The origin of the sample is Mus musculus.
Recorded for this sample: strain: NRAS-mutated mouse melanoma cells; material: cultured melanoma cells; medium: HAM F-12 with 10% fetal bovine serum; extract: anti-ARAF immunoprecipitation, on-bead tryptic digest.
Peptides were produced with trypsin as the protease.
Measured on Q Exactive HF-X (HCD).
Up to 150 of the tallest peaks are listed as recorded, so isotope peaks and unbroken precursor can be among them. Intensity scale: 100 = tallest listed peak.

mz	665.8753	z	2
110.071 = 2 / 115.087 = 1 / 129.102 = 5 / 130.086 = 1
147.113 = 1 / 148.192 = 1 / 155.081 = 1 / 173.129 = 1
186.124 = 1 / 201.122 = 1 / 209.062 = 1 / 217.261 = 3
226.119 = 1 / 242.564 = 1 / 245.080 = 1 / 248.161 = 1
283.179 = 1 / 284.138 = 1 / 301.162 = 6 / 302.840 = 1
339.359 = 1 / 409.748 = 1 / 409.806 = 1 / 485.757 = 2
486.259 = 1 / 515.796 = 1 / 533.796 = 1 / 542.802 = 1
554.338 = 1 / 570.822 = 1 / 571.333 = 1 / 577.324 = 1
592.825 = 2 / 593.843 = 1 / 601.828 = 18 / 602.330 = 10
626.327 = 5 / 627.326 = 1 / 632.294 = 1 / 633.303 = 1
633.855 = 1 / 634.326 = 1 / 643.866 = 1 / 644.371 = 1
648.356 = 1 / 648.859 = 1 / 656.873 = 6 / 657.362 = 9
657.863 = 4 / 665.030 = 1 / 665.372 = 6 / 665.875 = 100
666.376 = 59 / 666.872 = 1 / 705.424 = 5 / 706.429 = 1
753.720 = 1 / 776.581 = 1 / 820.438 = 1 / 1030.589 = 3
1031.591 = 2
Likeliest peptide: GSRPIDTSRLTK - almost certain, 99%
Modified residues: none | Chemical formula: C55H99N19O19 | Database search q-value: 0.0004 | From protein: Eukaryotic translation initiation factor 4 gamma 1 (Eif4g1, Q6NZJ6) | Residues: 1064-1075 | Measured neutral mass: 1329.736 Da
Labelled peaks: 129.102 y1-H2O, 130.086 y1-NH3, 147.113 y1, 248.161 y2, 284.138 b3-NH3, 301.162 b3, 485.757 b9^2+, 486.259 b9^2+ 13C, 515.796 y9^2+, 592.825 b11^2+, 593.843 y10^2+, 626.327 b6, 627.326 b6 13C, 656.873 parent-H2O^2+, 657.362 parent-NH3^2+, 657.863 parent-NH3^2+ 13C, 665.875 parent^2+, 666.376 parent^2+ 13C, 666.872 parent^2+ 13C2, 705.424 y6, 706.429 y6 13C, 1030.589 y9, 1031.591 y9 13C